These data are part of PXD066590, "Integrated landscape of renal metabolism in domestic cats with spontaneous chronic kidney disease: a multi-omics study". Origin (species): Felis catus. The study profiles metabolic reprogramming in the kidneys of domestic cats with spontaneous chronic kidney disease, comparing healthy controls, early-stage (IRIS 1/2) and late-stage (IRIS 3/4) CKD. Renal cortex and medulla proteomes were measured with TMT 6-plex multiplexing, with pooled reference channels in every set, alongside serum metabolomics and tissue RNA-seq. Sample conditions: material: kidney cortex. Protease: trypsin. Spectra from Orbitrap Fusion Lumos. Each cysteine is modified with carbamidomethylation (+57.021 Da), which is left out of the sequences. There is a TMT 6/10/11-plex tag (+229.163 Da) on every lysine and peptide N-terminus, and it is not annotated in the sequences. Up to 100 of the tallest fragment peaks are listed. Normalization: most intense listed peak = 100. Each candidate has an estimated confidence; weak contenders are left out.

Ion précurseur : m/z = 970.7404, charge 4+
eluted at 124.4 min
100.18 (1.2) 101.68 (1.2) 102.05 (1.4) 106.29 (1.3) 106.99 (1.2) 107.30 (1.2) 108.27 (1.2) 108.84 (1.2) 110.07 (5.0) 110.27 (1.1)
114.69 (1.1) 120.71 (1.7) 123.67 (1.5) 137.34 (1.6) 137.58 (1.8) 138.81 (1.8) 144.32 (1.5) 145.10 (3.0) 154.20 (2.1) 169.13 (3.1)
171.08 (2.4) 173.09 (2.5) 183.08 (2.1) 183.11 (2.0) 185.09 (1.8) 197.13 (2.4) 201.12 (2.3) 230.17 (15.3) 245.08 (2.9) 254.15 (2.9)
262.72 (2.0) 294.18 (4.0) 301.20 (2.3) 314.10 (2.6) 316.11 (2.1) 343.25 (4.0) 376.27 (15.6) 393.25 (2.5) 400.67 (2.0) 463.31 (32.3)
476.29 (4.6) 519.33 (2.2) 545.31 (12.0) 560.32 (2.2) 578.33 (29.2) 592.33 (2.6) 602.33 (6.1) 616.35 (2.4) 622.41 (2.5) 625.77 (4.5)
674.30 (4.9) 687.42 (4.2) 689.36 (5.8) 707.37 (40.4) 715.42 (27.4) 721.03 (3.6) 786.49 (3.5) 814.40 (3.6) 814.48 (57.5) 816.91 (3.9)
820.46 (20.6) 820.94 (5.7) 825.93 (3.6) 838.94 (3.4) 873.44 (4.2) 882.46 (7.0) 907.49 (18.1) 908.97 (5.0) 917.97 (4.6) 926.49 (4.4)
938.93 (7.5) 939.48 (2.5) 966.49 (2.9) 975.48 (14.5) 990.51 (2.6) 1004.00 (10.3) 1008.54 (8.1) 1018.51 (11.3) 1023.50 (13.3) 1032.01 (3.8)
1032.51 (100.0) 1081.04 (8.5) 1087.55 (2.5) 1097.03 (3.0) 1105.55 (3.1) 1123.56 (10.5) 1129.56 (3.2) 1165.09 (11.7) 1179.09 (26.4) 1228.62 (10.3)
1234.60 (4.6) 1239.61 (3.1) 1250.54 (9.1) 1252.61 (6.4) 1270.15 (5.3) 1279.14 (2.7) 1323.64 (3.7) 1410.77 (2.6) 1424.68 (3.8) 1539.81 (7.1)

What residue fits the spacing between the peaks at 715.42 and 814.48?
The peaks are 99.06 apart, matching valine (V) with residue mass 99.07.

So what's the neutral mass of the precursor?
It comes to 3878.932 Da, via (m/z − 1.00728) × 4.

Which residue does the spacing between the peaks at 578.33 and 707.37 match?
That is a gap of 129.04, so it matches glutamate (E) (residue mass 129.04).

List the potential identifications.
1) LSDGLVPSQGNIEHSADGGPPVVTAEDTSLEDSK, confident

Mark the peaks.
376.27  y1
463.31  y2
578.33  y3
707.37  y4
820.46  y5
907.49  y6
1008.54  y7
1123.56  y8
1252.61  y9
1323.64  y10
1424.68  y11
908.97  y15^2
1023.50  y18^2
343.25  b1
545.31  b3
602.33  b4
715.42  b5
814.48  b6
1410.77  b12
1539.81  b13
838.94  b14^2
882.46  b15^2
917.97  b16^2
975.48  b17^2
1004.00  b18^2
1032.51  b19^2
1081.04  b20^2
1129.56  b21^2
1179.09  b22^2
1228.62  b23^2
560.32  y3-18
689.36  y4-18
1105.55  y8-18
1234.60  y9-18
1270.15  b24-18^2
687.42  a5
786.49  a6
966.49  p-17^4
145.10  internal TA-28
169.13  internal VP-28
173.09  internal TA
183.11  internal VT-18
185.09  internal PS
197.13  internal VP
201.12  internal VT
245.08  internal ED
294.18  internal PPV
316.11  internal AED
393.25  internal PPVV
102.05  Imm-E
110.07  Imm-H
230.17  whole tag

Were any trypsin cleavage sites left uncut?
There are none.

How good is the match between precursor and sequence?
The calculated m/z is 970.7430, so the error is -2.6 ppm.

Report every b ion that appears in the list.
b1, b3, b4, b5, b6, b12, b13, b14, b15, b16, b17, b18, b19, b20, b21, b22 and b23.

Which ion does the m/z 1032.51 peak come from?
Assignment for m/z 1032.51: b19^2, i.e. the first 19 residues (LSDGLVPSQGNIEHSADGG), charge 2+.